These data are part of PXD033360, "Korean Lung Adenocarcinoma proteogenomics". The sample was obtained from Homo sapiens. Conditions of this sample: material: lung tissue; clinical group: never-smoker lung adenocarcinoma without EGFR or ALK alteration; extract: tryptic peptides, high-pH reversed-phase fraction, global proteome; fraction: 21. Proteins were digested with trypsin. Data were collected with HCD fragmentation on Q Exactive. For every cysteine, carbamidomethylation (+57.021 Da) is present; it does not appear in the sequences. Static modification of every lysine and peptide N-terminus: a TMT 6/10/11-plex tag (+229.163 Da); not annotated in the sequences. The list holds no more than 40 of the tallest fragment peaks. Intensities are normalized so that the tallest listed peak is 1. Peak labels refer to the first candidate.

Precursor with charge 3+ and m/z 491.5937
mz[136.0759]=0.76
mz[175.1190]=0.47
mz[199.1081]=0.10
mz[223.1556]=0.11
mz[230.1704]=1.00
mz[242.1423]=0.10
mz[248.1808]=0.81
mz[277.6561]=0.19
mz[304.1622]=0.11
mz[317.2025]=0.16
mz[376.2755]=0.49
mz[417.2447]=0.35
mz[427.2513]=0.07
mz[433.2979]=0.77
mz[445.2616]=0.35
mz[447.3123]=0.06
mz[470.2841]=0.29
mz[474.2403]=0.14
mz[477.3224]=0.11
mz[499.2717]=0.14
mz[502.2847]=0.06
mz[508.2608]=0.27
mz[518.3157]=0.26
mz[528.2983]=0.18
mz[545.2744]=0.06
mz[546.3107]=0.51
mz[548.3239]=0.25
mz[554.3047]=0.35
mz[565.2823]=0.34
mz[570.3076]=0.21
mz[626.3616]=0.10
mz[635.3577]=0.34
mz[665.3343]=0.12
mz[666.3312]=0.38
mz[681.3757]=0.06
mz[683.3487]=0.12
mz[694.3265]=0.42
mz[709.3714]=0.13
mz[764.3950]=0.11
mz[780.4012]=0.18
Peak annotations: y1 at 376.2755 | y2 at 433.2979 | y3 at 548.3239 | y4 at 635.3577 | y5 at 764.3950 | b1 at 317.2025 | b2 at 445.2616 | b3 at 546.3107 | b4 at 709.3714 | b2-H2O at 427.2513 | b3-H2O at 528.2983 | a3 at 518.3157 | a4 at 681.3757 | imm. Y at 136.0759 | cleaved tag at 230.1704
Interpretation: SQTYESDGK, 99%
Mods: only the fixed ones
Calculated mass: 1471.7560 Da
Explained intensity: 49%
Measured neutral mass: 1471.759 Da